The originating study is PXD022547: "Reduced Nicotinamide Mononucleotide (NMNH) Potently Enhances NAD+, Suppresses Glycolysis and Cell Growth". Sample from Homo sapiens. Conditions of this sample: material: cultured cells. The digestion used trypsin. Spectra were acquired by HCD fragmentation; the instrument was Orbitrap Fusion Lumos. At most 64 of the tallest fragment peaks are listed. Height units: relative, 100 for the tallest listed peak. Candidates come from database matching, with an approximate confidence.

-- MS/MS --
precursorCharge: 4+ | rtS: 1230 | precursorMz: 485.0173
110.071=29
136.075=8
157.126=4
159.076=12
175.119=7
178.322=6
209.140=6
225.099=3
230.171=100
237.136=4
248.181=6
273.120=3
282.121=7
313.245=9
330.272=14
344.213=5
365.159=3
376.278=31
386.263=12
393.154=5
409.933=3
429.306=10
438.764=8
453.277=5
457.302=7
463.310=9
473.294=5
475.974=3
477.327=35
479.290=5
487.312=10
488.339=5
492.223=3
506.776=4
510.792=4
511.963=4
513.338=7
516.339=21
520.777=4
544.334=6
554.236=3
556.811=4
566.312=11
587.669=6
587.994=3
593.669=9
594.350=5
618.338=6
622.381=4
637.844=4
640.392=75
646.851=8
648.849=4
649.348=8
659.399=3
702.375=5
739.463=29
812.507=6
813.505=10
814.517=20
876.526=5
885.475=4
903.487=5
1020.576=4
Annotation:
376.28 y1
477.33 y2
640.39 y3
739.46 y4
876.53 y5
438.76 y5 2+
1020.58 y7
510.79 y7 2+
618.34 y9 2+
646.85 y10 2+
593.67 y12 3+
159.08 b2
516.34 b3
649.35 b11 2+
622.38 y3-H2O
566.31 y8-NH3 2+
637.84 y10-H2O 2+
488.34 a3
209.14 HV-CO internal
225.10 SH internal
237.14 HV internal
273.12 GSQ internal
282.12 GSH internal
429.31 AK[TMT6plex] internal
487.31 K[TMT6plex]E internal
544.33 K[TMT6plex]EG internal
110.07 imm H
136.08 imm Y
230.17 whole tag
Proposed sequence: SAK[TMT6plex]EGSQGSHVYTK[TMT6plex]
Confidence: secure, 99%
Modified residues: a TMT 6/10/11-plex tag on K3 and a TMT 6/10/11-plex tag on K14 | Chemical formula: C78[13C]8H139N21[15N]2O27 | Monoisotopic mass: 1936.0420 Da | Mass error: -1.0 ppm | Bonds covered: 10 of 13 | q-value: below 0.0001 | Observed mass: 1936.040 Da